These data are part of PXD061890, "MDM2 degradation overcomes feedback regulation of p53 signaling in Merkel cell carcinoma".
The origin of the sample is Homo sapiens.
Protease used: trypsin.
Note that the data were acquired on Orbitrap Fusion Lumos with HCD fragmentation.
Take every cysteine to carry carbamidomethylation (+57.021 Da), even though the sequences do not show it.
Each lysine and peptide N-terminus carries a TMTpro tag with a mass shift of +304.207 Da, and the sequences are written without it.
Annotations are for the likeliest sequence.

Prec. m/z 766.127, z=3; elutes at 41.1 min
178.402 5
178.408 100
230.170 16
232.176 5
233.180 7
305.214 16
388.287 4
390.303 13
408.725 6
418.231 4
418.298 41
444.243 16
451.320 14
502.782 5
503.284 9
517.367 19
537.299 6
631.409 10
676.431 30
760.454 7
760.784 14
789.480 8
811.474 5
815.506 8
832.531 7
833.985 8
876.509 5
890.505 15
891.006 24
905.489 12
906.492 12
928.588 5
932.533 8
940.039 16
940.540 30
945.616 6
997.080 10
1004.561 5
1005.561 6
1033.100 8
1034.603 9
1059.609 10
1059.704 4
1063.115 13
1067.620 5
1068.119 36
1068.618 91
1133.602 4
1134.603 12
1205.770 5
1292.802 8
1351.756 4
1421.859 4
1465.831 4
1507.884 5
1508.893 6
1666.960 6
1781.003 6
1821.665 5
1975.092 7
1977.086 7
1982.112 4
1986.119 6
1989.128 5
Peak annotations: 451.320 -> y1 +K | 676.431 -> y3 +PQ | 832.531 -> y4 +R | 945.616 -> y5 +I | 1205.770 -> y7 +FI | 1292.802 -> y8 +S | 1507.884 -> y10 +SQ | 890.505 -> y13^2 +NGT | 940.039 -> y14^2 +V | 418.298 -> b1 +L | 517.367 -> b2 +V | 631.409 -> b3 +N | 789.480 -> b5 +GT | 876.509 -> b6 +S | 1004.561 -> b7 +Q | 1351.756 -> b10 +SFI | 815.506 -> y4-17 | 928.588 -> y5-17 | 390.303 -> a1 | 760.454 -> precursor-17^3 | 305.214 -> tag ion | 760.784 -> precursor-17^3 isotope | 891.006 -> y13^2 isotope | 940.540 -> y14^2 isotope | 1005.561 -> b7 isotope | 1508.893 -> y10 isotope
Putative peptide: LVNGTSQSFIIRPQK [99%]
Modifications: only the fixed ones
Bond coverage: 11 of 14
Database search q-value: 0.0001